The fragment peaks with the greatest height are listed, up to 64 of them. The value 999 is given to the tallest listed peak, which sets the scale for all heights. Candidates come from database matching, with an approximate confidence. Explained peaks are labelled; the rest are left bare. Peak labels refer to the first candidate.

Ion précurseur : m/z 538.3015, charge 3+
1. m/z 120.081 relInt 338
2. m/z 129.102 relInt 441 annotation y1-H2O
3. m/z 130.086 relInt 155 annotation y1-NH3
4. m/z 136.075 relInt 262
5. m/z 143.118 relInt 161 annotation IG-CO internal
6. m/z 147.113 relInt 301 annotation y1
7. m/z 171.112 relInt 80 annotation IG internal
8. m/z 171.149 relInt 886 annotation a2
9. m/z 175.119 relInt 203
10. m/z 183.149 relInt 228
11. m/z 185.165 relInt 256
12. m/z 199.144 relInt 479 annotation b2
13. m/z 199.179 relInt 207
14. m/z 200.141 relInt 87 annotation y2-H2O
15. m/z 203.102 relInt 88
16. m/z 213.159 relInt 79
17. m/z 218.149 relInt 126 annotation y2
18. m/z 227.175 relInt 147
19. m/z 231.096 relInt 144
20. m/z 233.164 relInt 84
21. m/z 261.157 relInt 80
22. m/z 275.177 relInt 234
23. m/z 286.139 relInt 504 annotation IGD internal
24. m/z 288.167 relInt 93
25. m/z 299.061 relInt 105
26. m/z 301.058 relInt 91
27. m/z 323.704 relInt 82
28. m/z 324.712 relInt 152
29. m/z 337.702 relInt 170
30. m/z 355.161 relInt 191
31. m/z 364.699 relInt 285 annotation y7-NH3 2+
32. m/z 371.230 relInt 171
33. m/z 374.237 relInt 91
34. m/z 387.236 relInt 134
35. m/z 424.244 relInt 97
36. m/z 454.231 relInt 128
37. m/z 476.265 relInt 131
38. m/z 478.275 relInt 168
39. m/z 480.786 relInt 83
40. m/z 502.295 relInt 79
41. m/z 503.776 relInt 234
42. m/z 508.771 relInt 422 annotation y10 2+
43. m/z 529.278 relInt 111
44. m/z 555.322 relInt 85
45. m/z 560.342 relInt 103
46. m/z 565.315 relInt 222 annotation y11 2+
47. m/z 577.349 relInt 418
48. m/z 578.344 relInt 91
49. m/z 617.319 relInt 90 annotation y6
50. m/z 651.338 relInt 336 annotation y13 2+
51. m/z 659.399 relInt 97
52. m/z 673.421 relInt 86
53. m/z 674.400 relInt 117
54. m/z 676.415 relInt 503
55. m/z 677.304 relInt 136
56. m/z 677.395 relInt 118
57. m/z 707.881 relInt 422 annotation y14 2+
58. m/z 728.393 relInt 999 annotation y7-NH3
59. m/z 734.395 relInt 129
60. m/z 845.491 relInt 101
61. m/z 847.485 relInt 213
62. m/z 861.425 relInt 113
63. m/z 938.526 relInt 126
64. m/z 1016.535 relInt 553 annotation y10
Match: VVIGDLPSSKGNDLAK
Chance of being right: 90%
Mods: none
Molecular formula: C70H121N19O24
Share of listed intensity explained: 48%
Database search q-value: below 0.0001
From protein: 3-hydroxyacyl-CoA dehydrogenase type-2 (100114736, A0A7M7G9I7)
Protein positions: 31-46
Looks chimeric with: IVHQVVPIPEQVQK (3+, m/z 538.65): b2 213.16, y3 374.24, b4 478.28, y4 502.30, b5 577.35, b6 676.42, y8 938.53

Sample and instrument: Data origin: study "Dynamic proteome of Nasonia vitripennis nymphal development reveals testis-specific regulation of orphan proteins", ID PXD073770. Origin (species): Nasonia vitripennis. Digested with trypsin. The mass spectrometer used for acquisition was Q Exactive HF.